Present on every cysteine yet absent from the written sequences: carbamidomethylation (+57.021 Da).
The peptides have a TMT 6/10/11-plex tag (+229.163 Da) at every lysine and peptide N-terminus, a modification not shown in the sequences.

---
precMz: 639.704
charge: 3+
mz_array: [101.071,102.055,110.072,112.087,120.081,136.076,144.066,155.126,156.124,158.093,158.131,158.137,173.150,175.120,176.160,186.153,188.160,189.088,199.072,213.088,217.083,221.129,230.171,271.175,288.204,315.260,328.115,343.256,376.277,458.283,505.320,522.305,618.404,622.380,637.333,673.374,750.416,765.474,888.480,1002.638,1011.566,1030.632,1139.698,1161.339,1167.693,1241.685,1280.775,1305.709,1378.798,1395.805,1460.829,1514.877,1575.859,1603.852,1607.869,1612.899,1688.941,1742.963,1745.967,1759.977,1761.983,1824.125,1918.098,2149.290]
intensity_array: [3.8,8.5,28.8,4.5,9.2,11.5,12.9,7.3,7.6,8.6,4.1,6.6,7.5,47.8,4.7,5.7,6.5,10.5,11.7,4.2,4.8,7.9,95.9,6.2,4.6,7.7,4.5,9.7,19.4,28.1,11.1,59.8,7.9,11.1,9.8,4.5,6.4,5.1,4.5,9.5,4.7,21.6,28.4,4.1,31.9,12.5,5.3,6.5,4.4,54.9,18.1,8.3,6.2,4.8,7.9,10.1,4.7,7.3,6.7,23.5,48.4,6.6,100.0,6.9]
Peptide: LDSQKHIDFSLR (prob. 99%)
Modifications: only the fixed ones
Bonds covered: 9 of 11
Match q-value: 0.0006
Protein: Small ribosomal subunit protein uS4 (RPS9, P46781)
Location: 151-162
Taxon: Homo sapiens
Neutral mass: 1916.090 Da
Order not fixed by the main ion series: S3-Q4, F9-S10
Annotation:
175.120: y1 +R
288.204: y2 +L
522.305: y4 +FS
637.333: y5 +D
750.416: y6 +I
343.256: b1 +L
458.283: b2 +D
673.374: b4 +SQ
1030.632: b5 +K
1167.693: b6 +H
1280.775: b7 +I
1395.805: b8 +D
158.093: y1-NH3
271.175: y2-NH3
315.260: a1
1002.638: a5
1139.698: a6
101.071: imm(Q)
110.072: imm(H)
112.087: imm(R-NH3)
120.081: imm(F)
230.171: intact tag

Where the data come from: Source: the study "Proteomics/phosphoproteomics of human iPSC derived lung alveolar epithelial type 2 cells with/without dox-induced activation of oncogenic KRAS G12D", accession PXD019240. The biological material was derived from Homo sapiens. Sample conditions: strain: iPSC line with NKX2-1 GFP and SFTPC tdTomato reporters; material: iPSC-derived alveolar epithelial type 2 cells; genotype: doxycycline-inducible KRAS G12D in AAVS1; extract: whole proteome; tmt mix: doxycycline vs vehicle. Digestion: trypsin. Source instrument: Q Exactive HF-X. Processing: isotope clusters collapsed and converted to charge 1; other peaks left as measured.